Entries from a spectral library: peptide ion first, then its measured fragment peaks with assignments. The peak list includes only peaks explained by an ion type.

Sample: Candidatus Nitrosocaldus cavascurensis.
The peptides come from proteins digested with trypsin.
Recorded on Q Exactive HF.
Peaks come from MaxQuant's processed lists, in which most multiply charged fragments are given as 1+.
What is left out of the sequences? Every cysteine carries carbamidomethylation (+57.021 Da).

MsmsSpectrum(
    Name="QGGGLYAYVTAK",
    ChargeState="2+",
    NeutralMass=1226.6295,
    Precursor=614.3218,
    masses=np.array([86.0969,101.0714,129.1025,130.0865,136.0758,147.1129,158.0927,168.0768,169.0608,186.0877,200.1396,201.1236,218.1501,226.0821,228.1339,235.1076,283.1038,319.1978,346.1756,364.1864,395.2032,398.1717,418.2662,497.2412,558.2668,559.2506,581.3292,629.3047,630.2884,652.3666,815.4296,891.4376,928.5150,985.5342,1042.5526,1063.5228,1099.5765]),
    heights=np.array([94,39,27,15,34,34,8,13,10,15,14,8,31,11,8,11,49,67,7,5,7,13,31,5,9,18,48,24,10,79,100,15,9,7,13,5,15]),
    annotation=["Imm-L/I","a1","y1-H2O","y1-NH3","Imm-Y","y1","a2","b2-H2O","b2-NH3","b2","y2-H2O","y2-NH3","y2","b3-NH3","int(GGL)","int(YA)","b4-NH3","y3","int(YVT-H2O)","int(YVT)","b5-H2O","int(YAY)","y4","int(YAYV)","b6-H2O","b6-NH3","y5","b7-H2O","b7-NH3","y6","y7","b9-H2O","y8","y9","y10","b11-H2O","y11"]
)
ID confidence: near certain, 99%

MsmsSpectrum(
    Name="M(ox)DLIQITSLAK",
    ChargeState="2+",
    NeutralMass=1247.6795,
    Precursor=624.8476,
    masses=np.array([101.0710,129.1022,130.0860,147.1126,199.0712,200.1390,218.1497,242.1495,245.0584,263.0693,284.1604,302.1714,312.1552,331.2330,343.1972,348.1578,355.2326,358.1419,373.2084,376.1529,418.2654,461.2411,489.2350,519.3129,592.8444,615.8438,632.3976,742.4421,743.4274,760.4551,873.5393,986.6245,1101.6448]),
    heights=np.array([3,13,6,12,8,3,13,9,7,70,10,3,18,7,3,10,3,6,5,100,15,5,8,31,4,3,31,9,24,65,61,15,5]),
    annotation=["Imm-Q","y1-H2O","y1-NH3","y1","b2-CH4SO","y2-H2O","y2","int(IQ)","b2-H2O","b2","int(ITS-H2O)","int(ITS)","b3-CH4SO","y3","int(QIT)","a3","int(LIQ)","b3-H2O","int(TSLA)","b3","y4","a4","b4","y5","precursor-CH4SO++","precursor-H2O++","y6","y7-H2O","y7-NH3","y7","y8","y9","y10"]
)
ID confidence: near certain, 99%

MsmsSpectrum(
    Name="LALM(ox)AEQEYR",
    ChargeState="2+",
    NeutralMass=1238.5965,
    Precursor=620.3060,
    masses=np.array([86.0968,136.0756,157.1335,158.0925,175.1189,185.1284,191.0846,219.0798,261.1266,298.2124,321.1576,332.1635,338.1816,348.1212,403.2010,445.2470,452.2859,462.6967,467.2244,563.7618,577.2736,578.2565,595.2827,706.3133,724.3252,777.3549,778.3389,795.3624,878.3994,924.3824,942.3969,991.4833,1055.4814,1062.5216,1126.5149]),
    heights=np.array([66,9,26,2,11,40,2,4,11,18,1,10,19,1,2,6,1,1,5,2,1,3,24,4,28,2,2,100,41,1,55,37,27,12,7]),
    annotation=["Imm-L/I","Imm-Y","a2","y1-NH3","y1","b2","int(M(ox)A-CO)","int(M(ox)A)","int(LM(ox))","b3","y2-NH3","int(ALM(ox))","y2","int(M(ox)AE)","int(ALM(ox)A)","b4","b5-CH4SO","y7-H2O++","y3","y9++","y4-H2O","y4-NH3","y4","y5-H2O","y5","y6-H2O","y6-NH3","y6","y7-CH4SO","y7-H2O","y7","y8-CH4SO","y8","y9-CH4SO","y9"]
)
ID confidence: near certain, 99%

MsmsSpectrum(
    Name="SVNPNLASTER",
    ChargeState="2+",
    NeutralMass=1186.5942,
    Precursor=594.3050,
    masses=np.array([86.0970,87.0558,159.1129,175.1190,187.1078,301.1506,325.1844,405.2081,439.2299,501.2560,563.2781,676.3630,773.3813,790.4045,870.4316,887.4575,1001.5000]),
    heights=np.array([4,16,48,8,28,10,4,2,2,4,28,20,2,13,6,100,24]),
    annotation=["Imm-L/I","Imm-N","a2","y1","b2","b3","int(PNL)","y3","int(NPNL)","y9++","y5","y6","y7-NH3","y7","y8-NH3","y8","y9"]
)
ID confidence: near certain, 99%

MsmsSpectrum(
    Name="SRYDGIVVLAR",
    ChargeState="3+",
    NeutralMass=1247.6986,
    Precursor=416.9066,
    masses=np.array([136.0758,158.0918,175.1188,229.1291,246.1562,359.2395,458.3076,522.2292,557.3770,579.2514,664.3389,692.3358,763.4081,791.4008]),
    heights=np.array([21,8,50,9,19,85,100,21,62,94,56,95,10,19]),
    annotation=["Imm-Y","y1-NH3","y1","y2-NH3","y2","y3","y4","b4","y5","b5","a6","b6","a7","b7"]
)
ID confidence: near certain, 99%